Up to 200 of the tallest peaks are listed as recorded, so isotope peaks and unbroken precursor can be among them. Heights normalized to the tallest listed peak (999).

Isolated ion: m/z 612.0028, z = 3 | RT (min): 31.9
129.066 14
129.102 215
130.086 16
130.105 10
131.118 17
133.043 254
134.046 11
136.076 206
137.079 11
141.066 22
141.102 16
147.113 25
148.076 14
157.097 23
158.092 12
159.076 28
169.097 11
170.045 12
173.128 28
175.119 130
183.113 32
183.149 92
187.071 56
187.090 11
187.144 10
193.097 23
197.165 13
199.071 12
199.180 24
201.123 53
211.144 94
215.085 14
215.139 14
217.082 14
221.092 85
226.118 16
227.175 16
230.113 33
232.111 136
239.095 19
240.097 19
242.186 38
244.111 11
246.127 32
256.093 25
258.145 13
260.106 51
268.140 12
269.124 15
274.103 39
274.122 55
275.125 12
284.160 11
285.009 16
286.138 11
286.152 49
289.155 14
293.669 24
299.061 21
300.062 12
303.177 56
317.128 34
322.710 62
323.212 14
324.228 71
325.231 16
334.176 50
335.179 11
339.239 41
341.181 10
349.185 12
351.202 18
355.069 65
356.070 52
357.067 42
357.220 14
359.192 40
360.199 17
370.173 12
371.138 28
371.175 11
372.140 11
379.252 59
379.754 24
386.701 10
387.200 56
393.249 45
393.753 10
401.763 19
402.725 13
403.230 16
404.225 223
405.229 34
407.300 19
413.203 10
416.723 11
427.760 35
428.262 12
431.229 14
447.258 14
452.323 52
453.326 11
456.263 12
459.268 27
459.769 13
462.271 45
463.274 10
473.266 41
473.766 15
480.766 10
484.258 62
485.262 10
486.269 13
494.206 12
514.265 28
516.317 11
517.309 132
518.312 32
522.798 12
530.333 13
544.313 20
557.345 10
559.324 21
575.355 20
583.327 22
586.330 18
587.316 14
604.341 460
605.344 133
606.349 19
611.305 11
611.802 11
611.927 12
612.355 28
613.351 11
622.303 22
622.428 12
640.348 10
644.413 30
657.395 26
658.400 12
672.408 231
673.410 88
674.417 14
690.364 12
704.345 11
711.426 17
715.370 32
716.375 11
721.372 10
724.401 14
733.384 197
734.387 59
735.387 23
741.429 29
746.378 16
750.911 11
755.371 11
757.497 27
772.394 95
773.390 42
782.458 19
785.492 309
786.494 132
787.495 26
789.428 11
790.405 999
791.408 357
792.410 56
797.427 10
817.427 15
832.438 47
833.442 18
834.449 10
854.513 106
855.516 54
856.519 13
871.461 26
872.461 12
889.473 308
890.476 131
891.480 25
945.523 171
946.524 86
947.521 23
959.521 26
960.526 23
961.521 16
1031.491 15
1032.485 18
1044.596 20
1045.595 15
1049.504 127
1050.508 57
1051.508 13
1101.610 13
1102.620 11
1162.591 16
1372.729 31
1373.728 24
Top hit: YGLKPIIC[Carbamidomethyl]VGESLTQR
Estimated confidence: very strong
Calculated monoisotopic mass: 1832.9819 Da; Explained intensity: 80%; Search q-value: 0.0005; Organism: Acetivibrio thermocellus; Observed mass: 1832.987 Da
Peak annotations: 175.119 (y1), 303.177 (y2), 404.225 (y3), 517.309 (y4), 604.341 (y5), 733.384 (y6), 790.405 (y7), 889.473 (y8), 1049.504 (y9), 1162.591 (y10), 1372.729 (y12), 750.911 (y13(2+)), 221.092 (b2), 334.176 (b3), 462.271 (b4), 559.324 (b5), 672.408 (b6), 785.492 (b7), 393.249 (b7(2+)), 945.523 (b8), 473.266 (b8(2+)), 1044.596 (b9), 522.798 (b9(2+)), 1101.610 (b10), 158.092 (y1-17), 286.152 (y2-17), 387.200 (y3-17), 586.330 (y5-18), 587.316 (y5-17), 293.669 (y5-18(2+)), 715.370 (y6-18), 772.394 (y7-18), 386.701 (y7-18(2+)), 871.461 (y8-18), 1031.491 (y9-18), 1032.485 (y9-17), 193.097 (a2), 644.413 (a6), 757.497 (a7), 129.102 (int VG-28), 157.097 (int VG), 159.076 (int GE-28), 173.128 (int SL-28), 183.113 (int SL-18), 183.149 (int PI-28), 187.071 (int GE), 187.144 (int LT-28), 199.071 (int ES-18), 199.180 (int II-28), 201.123 (int SL), 211.144 (int PI), 215.139 (int LT), 217.082 (int ES), 227.175 (int II), 230.113 (int TQ), 232.111 (int C[Carbamidomethyl]V-28), 242.186 (int LK), 246.127 (int IC[Carbamidomethyl]-28), 256.093 (int GES-18), 260.106 (int C[Carbamidomethyl]V), 274.103 (int GES), 274.122 (int IC[Carbamidomethyl]), 286.138 (int VGE), 317.128 (int C[Carbamidomethyl]VG), 324.228 (int PII), 339.239 (int LKP), 452.323 (int LKPI), 484.258 (int PIIC[Carbamidomethyl]), 583.327 (int PIIC[Carbamidomethyl]V), 640.348 (int PIIC[Carbamidomethyl]VG), 133.043 (imm C(cam)), 136.076 (imm Y), 130.105 (int VG-28 isotope), 134.046 (imm C(cam) isotope), 137.079 (imm Y isotope), 275.125 (int IC[Carbamidomethyl] isotope), 325.231 (int PII isotope), 335.179 (b3 isotope), 393.753 (b7(2+) isotope), 405.229 (y3 isotope), 453.326 (int LKPI isotope), 463.274 (b4 isotope), 473.766 (b8(2+) isotope), 485.262 (int PIIC[Carbamidomethyl] isotope), 518.312 (y4 isotope), 605.344 (y5 isotope), 606.349 (y5 2nd isotope), 673.410 (b6 isotope), 674.417 (b6 2nd isotope), 716.375 (y6-18 isotope), 734.387 (y6 isotope), 735.387 (y6 2nd isotope), 786.494 (b7 isotope), 787.495 (b7 2nd isotope), 791.408 (y7 isotope), 792.410 (y7 2nd isotope), 872.461 (y8-18 isotope), 890.476 (y8 isotope), 891.480 (y8 2nd isotope), 946.524 (b8 isotope), 947.521 (b8 2nd isotope), 1045.595 (b9 isotope), 1050.508 (y9 isotope), 1051.508 (y9 2nd isotope), 1102.620 (b10 isotope), 1373.728 (y12 isotope)

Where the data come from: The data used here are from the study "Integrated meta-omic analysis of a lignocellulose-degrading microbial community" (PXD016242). The sample: organism: SEM1b microbial consortium (Ruminiclostridium thermocellum, Coprothermobacter proteolyticus, Methanothermobacter thermautotrophicus and others); material: cells from culture; medium: spruce cellulose medium; time: 13 h. enzyme=trypsin. Mass spectrometer: Q Exactive. Fragmentation method: HCD.